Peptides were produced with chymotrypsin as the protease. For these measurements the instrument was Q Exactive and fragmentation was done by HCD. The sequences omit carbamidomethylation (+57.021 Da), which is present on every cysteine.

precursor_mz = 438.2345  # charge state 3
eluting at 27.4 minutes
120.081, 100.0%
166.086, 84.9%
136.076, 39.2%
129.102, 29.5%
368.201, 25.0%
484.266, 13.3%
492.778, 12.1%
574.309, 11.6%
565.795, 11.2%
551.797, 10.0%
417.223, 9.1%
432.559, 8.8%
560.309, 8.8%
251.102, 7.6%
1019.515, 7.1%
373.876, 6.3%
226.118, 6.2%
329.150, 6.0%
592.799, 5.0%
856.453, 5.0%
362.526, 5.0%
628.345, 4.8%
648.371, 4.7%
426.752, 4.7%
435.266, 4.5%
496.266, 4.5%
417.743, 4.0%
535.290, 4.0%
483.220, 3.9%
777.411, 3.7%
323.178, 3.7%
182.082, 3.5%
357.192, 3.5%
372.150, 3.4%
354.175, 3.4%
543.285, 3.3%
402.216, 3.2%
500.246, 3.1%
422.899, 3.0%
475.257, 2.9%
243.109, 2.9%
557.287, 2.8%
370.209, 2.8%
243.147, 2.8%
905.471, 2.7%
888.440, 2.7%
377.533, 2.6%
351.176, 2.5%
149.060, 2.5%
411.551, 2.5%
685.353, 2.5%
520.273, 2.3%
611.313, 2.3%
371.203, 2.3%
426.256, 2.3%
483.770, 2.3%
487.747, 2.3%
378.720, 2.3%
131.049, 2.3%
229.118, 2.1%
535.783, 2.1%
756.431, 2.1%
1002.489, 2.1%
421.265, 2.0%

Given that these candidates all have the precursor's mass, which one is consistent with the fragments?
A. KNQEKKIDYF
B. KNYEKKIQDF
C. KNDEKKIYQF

A
Matches among the b and y ions: 14 for A, 5 for B and 5 for C.

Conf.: 99%
Fragment ions: imm(F) (120.08), y1 (166.09), imm(Y) (136.08), b8-NH3 2+ (484.27), b8 2+ (492.78), b9 2+ (574.31), b9-NH3 2+ (565.80), prec-NH3 3+ (432.56), b2-NH3 (226.12), y2 (329.15), y9 2+ (592.80), b5 (628.35), b7-NH3 2+ (426.75), b7 2+ (435.27), b4-NH3 (483.22), int NQE (372.15), b3-NH3 (354.18), b4 (500.25), int NQ (243.11), b6-NH3 2+ (370.21), b2 (243.15), y5 (685.35), int KIDY (520.27), b5-NH3 (611.31), b3 (371.20), b7-H2O 2+ (426.26), b8-H2O 2+ (483.77), b6 2+ (378.72), int ID (229.12), y8 2+ (535.78), b6 (756.43)